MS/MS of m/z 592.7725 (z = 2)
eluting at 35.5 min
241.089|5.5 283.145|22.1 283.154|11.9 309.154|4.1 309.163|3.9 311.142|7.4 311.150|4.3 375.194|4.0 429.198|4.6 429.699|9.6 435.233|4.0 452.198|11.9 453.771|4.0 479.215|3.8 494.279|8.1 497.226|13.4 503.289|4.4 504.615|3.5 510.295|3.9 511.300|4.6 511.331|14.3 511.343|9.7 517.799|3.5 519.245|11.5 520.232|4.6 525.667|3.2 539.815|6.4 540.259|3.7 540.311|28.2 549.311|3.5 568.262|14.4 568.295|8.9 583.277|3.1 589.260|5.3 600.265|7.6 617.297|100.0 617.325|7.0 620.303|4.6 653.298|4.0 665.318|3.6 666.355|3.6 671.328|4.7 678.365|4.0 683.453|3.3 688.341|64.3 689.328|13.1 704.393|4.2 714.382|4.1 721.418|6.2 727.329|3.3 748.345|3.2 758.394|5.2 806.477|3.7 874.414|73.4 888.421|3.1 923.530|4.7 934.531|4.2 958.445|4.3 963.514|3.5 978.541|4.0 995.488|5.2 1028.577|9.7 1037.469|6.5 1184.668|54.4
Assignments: 617.297 y5 | 309.154 y5 2+ | 688.341 y6 | 874.414 y7 | 1037.469 y8 | 519.245 y8 2+ | 311.142 b2 | 497.226 b3 | 568.262 b4 | 665.318 b5 | 600.265 y5-NH3 | 429.198 y7-NH3 2+ | 479.215 b3-H2O | 748.345 b6-H2O | 283.145 a2
Top candidate: FYWAPTRED
Confidence: secure
Mods: none; Elemental formula: C56H73N13O16; Calculated monoisotopic mass: 1183.5298 Da; Intensity explained: 50%; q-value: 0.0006

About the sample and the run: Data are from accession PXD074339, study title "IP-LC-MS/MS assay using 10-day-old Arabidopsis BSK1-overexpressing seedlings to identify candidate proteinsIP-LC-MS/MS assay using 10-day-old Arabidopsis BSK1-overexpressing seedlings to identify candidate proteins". Organism(s): Arabidopsis thaliana. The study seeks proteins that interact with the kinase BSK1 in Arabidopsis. Experimental condition: material: seedlings; time: 10 days; extract: anti-GFP immunoprecipitation. Protein digestion was performed with trypsin. Run on timsTOF Pro, fragmented with CID.